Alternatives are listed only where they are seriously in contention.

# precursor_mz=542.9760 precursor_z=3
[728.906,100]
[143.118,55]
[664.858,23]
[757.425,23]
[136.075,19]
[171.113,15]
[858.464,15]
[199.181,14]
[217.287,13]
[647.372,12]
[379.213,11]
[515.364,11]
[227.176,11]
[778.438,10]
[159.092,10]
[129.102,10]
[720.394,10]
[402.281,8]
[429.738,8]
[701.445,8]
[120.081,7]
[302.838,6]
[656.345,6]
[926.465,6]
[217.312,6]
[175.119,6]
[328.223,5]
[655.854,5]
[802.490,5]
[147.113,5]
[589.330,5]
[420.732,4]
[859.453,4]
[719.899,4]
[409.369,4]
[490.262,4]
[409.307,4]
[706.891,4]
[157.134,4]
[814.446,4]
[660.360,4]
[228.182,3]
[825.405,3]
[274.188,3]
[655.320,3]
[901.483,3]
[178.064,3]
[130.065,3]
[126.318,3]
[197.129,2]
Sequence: AVYSRTFTWLVRK, probability 99%
Formula: C77H119N21O18
Theoretical neutral mass: 1625.9042 Da
Error: +1.2 ppm
Explained intensity: 58%
From protein: Unconventional myosin-Ic (Myo1c, Q9WTI7)
Protein positions: 384-396
Taxon: Mus musculus
Fragment matches: 120.081 [F immonium], 129.102 [y1-H2O], 136.075 [Y immonium], 143.118 [a2], 147.113 [y1], 159.092 [W immonium], 171.113 [b2], 402.281 [y3], 515.364 [y4], 647.372 [y10²⁺], 701.445 [y5], 719.899 [y11-H2O²⁺], 720.394 [y11-NH3²⁺], 728.906 [y11²⁺], 778.438 [y12²⁺], 802.490 [y6], 926.465 [b8]

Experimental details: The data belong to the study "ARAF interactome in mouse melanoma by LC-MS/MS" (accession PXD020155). Source organism: Mus musculus. Recorded for this sample: strain: NRAS-mutated mouse melanoma cells; material: cultured melanoma cells; medium: HAM F-12 with 10% fetal bovine serum; extract: anti-ARAF immunoprecipitation, on-bead tryptic digest. Protease: trypsin. Which instrument and fragmentation? Q Exactive HF-X and HCD.